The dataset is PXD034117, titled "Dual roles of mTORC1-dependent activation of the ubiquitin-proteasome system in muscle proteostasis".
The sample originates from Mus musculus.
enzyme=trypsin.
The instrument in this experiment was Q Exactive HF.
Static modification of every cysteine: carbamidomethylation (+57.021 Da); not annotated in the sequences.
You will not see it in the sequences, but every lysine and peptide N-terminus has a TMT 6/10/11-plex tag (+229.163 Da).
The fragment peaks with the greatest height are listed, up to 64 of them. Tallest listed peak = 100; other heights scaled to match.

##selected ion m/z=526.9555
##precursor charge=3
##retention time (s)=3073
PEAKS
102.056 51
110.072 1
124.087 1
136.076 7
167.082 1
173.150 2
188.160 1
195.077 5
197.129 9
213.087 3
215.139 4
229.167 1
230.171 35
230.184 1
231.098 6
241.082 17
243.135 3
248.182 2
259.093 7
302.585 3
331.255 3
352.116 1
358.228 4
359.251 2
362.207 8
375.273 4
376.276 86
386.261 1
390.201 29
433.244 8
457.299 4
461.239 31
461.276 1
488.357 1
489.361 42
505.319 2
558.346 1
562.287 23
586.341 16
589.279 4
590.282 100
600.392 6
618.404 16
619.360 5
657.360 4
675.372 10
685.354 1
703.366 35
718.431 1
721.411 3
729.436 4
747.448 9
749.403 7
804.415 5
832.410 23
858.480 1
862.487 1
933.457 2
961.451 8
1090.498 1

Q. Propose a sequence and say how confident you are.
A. CAELEEELK - 0.99

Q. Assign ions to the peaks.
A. 102.06 is E immonium; 215.14 is int EL-CO; 230.17 is intact tag; 231.10 is int EE-CO; 241.08 is int EE-H2O; 243.14 is int EL; 259.09 is int EE; 359.25 is y1-NH3; 362.21 is a1; 376.28 is y1; 390.20 is b1; 433.24 is a2; 461.24 is b2; 489.36 is y2; 562.29 is a3; 590.28 is b3; 600.39 is y3-H2O; 618.40 is y3; 675.37 is a4; 685.35 is b4-H2O; 703.37 is b4; 729.44 is y4-H2O; 747.45 is y4; 804.42 is a5; 832.41 is b5; 858.48 is y5-H2O; 933.46 is a6; 961.45 is b6; 1090.50 is b7

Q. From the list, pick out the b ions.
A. b1, b2, b3, b4, b5, b6 and b7.